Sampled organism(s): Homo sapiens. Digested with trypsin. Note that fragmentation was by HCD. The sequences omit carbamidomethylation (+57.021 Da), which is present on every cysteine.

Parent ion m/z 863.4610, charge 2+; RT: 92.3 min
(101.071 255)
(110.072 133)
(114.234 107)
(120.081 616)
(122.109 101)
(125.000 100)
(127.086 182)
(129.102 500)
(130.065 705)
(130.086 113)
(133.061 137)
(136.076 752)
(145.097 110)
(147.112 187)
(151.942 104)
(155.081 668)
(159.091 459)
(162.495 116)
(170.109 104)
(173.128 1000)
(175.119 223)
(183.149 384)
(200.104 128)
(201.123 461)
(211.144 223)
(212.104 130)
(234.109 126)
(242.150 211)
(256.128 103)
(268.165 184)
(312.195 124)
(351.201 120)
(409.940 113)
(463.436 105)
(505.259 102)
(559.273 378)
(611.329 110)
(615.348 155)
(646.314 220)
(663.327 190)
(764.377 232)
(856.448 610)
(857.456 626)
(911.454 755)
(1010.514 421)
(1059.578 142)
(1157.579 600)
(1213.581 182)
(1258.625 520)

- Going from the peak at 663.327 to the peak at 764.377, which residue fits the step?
  Delta = 101.050; match: threonine (T) (residue mass 101.048).

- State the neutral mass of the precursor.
  Neutral mass = 2 × (m/z − 1.00728) = 1724.907 Da.

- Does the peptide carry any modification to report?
  Yes. To report: deamidation on N14.

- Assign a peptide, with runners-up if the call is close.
  SIGPLTFVFTGTGN(deam)VSK
Certainty: 0.99

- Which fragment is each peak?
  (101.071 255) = none
(110.072 133) = none
(114.234 107) = none
(120.081 616) = immonium F
(122.109 101) = none
(125.000 100) = none
(127.086 182) = none
(129.102 500) = y1-H2O
(130.065 705) = none
(130.086 113) = y1-NH3
(133.061 137) = none
(136.076 752) = none
(145.097 110) = none
(147.112 187) = y1
(151.942 104) = none
(155.081 668) = none
(159.091 459) = none
(162.495 116) = none
(170.109 104) = none
(173.128 1000) = a2
(175.119 223) = none
(183.149 384) = none
(200.104 128) = none
(201.123 461) = b2
(211.144 223) = none
(212.104 130) = none
(234.109 126) = none
(242.150 211) = none
(256.128 103) = none
(268.165 184) = internal-IGP
(312.195 124) = none
(351.201 120) = none
(409.940 113) = none
(463.436 105) = none
(505.259 102) = y5
(559.273 378) = none
(611.329 110) = none
(615.348 155) = none
(646.314 220) = none
(663.327 190) = y7
(764.377 232) = y8
(856.448 610) = none
(857.456 626) = none
(911.454 755) = none
(1010.514 421) = y10
(1059.578 142) = none
(1157.579 600) = y11
(1213.581 182) = none
(1258.625 520) = y12

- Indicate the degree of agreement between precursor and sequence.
  The error is +5.2 ppm relative to the theoretical m/z of 863.4565.